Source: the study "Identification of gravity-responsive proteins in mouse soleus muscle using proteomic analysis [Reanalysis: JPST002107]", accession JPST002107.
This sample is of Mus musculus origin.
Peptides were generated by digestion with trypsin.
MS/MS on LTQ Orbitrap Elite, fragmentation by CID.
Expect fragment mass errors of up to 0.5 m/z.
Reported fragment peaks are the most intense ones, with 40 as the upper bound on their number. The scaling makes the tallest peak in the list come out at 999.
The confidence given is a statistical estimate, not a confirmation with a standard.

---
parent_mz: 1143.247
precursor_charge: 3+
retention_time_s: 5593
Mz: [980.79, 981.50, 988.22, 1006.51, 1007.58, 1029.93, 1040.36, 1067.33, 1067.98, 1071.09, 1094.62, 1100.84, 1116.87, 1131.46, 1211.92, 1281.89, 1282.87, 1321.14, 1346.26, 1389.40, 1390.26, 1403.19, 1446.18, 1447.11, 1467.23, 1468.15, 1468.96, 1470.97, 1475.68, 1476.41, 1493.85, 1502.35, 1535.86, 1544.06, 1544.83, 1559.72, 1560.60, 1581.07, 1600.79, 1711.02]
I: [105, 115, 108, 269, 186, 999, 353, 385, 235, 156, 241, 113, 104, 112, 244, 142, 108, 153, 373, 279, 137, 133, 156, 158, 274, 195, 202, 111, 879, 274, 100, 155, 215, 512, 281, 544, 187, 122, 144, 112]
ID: no peptide assigned
Measured neutral mass: 3426.719 Da